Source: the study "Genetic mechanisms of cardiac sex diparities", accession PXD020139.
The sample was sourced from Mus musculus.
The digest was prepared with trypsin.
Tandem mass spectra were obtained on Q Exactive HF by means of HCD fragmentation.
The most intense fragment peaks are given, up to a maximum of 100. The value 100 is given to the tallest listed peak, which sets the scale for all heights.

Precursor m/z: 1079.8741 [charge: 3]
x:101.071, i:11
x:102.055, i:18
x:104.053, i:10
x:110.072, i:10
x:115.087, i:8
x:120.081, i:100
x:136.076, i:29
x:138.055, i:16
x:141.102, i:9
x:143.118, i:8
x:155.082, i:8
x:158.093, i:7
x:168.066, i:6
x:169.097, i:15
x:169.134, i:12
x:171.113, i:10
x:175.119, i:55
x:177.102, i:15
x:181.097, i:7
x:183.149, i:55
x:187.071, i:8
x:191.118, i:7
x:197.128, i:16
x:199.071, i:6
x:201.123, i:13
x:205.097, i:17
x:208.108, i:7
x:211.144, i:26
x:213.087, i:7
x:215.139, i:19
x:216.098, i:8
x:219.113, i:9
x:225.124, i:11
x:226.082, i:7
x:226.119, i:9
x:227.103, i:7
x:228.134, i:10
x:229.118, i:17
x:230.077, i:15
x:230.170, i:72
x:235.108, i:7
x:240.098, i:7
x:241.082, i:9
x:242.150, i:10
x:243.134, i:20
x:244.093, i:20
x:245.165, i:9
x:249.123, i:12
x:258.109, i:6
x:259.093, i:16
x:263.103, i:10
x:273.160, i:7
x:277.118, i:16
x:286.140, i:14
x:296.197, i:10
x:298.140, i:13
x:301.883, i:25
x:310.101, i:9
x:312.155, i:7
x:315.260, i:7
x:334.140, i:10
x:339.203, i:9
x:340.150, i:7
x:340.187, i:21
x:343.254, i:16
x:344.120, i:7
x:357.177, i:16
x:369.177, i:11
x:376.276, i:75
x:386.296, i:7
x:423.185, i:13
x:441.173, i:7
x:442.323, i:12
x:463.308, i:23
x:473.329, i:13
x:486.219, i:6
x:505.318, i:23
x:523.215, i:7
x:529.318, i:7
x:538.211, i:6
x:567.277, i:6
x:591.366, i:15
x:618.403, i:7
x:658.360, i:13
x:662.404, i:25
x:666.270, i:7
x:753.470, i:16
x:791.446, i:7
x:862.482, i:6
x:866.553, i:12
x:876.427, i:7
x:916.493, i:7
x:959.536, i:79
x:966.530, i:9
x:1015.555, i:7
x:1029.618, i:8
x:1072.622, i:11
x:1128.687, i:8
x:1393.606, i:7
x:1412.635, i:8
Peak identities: {"Imm-Q": 101.071, "Imm-E": 102.055, "Imm-M": 104.053, "Imm-F": 120.081, "Imm-Y": 136.076, "int. GVA": 228.134, "b(2)": 230.077, "tag ion": 230.170, "int. PVV": 296.197, "int. PAE": 298.140, "int. ELP": 340.187, "b(3)": 344.120, "int. LEN": 357.177, "int. PAEA": 369.177, "y(1)": 376.276, "b(4)": 441.173, "y(2)": 463.308, "int. LENE": 486.219, "b(5)-NH3": 523.215, "y(3)": 591.366, "y(4)": 662.404, "y(5)": 791.446, "y(6)": 862.482, "y(7)": 959.536, "y(8)": 1072.622}
Likeliest peptide: DNNPVVMLENELMYGVAFELPAEAQSK(tmt) [0.90]
Molecular formula: C140[13C]4H226N33[15N]O46S2 | Precursor mass error: +2.1 ppm | Matched intensity: 40% | Bonds covered: 11 of 26 | Protein: Pyruvate dehydrogenase E1 component subunit beta, mitochondrial (Pdhb, Q9D051) | Residues: 193-219 | Species: Mus musculus | Neutral mass: 3236.600 Da